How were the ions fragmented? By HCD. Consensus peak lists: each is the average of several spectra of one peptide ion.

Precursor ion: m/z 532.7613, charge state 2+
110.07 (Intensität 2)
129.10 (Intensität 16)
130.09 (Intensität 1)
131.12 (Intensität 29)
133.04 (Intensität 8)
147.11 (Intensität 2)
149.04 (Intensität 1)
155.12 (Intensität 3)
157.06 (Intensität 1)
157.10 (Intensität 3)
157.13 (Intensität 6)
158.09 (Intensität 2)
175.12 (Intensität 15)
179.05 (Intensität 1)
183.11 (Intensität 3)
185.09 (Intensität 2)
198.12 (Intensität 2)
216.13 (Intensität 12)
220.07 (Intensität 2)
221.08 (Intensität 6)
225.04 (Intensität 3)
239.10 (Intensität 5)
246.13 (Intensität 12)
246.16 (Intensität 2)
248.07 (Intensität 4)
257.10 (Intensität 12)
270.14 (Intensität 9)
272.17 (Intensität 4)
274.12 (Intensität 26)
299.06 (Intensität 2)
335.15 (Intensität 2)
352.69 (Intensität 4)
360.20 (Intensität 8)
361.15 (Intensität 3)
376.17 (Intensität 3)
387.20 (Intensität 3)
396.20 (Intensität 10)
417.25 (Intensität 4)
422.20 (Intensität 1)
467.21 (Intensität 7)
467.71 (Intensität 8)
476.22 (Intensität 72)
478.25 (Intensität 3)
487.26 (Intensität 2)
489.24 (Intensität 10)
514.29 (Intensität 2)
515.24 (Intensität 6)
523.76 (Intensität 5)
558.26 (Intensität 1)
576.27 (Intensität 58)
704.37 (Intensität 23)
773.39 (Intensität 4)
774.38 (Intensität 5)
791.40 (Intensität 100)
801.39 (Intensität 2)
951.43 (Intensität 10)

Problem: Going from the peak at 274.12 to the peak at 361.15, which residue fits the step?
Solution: The two peaks differ by 87.03; this matches serine (S), residue mass 87.03.

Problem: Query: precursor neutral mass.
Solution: The neutral mass is 1063.508 Da, from (m/z − 1.00728) × 2.

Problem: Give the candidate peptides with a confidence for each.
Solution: LC(cam)SKSENAR
Confidence in the match: confident

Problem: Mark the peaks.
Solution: y1+ (175.12), y2+ (246.16), y3+ (360.20), y6+ (704.37), y6++ (352.69), y7+ (791.40), y7++ (396.20), y8+ (951.43), y8++ (476.22), b2+ (274.12), b3+ (361.15), y1-NH3+ (158.09), y7-H2O+ (773.39), y7-NH3+ (774.38), y7-H2O++ (387.20), y8-H2O++ (467.21), y8-NH3++ (467.71), a2+ (246.13), prec-H2O++ (523.76), int(SK-H2O) (198.12), int(SK) (216.13), int(C(cam)S-CO) (220.07), int(C(cam)S) (248.07), int(C(cam)SK) (376.17), imm C(cam) (133.04)

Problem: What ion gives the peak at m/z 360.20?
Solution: m/z 360.20, ion y3+, the last 3 residues (NAR), charge 1+.

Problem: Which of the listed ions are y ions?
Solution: y1, y2, y3, y6, y7 and y8.